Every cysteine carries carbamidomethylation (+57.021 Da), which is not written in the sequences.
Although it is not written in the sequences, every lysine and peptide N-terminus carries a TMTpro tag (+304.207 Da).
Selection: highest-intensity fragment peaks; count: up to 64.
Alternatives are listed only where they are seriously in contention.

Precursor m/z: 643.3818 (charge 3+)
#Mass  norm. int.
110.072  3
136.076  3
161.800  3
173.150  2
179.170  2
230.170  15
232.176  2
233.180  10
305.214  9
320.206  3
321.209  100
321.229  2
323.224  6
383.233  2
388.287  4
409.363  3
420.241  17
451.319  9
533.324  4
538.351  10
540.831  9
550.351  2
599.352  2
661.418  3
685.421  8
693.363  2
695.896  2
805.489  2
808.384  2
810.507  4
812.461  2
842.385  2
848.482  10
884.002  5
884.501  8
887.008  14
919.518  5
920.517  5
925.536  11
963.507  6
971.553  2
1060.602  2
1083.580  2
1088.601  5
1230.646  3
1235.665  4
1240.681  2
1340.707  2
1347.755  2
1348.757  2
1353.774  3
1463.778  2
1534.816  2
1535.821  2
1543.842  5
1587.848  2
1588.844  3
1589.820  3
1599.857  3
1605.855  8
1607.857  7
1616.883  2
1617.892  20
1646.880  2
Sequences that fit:
#1 DLKDYFSK (99%)
Mods: only the fixed ones
Calculated monoisotopic mass: 1927.1236 Da
Precursor error: -0.0 ppm
Bond coverage: 7 of 7
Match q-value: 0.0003
Taxon: Homo sapiens
Observed mass: 1927.124 Da
Residues whose order the peaks leave open: none
Peak annotations:
m/z 451.319: y1
m/z 538.351: y2
m/z 685.421: y3
m/z 848.482: y4
m/z 963.507: y5
m/z 420.241: b1
m/z 533.324: b2
m/z 540.831: b4++
m/z 695.896: b6++
m/z 136.076: immonium Y
m/z 305.214: cleaved tag

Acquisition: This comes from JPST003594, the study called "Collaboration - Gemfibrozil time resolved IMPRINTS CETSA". The sample was prepared from Homo sapiens. Time-resolved IMPRINTS-CETSA (thermal shift proteomics) study of PC3 prostate cancer cells treated with 1 mM gemfibrozil, to find proteins whose thermal stability changes over time after treatment. DMSO control and four treatment times (30 min, 2 h, 6 h, 12 h) in three biological replicates were TMT16-multiplexed per heating temperature and fractionated before LC-MS. The sample: strain: PC3; fraction: 18. Digestion protease: trypsin. Fragmentation was carried out by HCD, with Q Exactive as the instrument.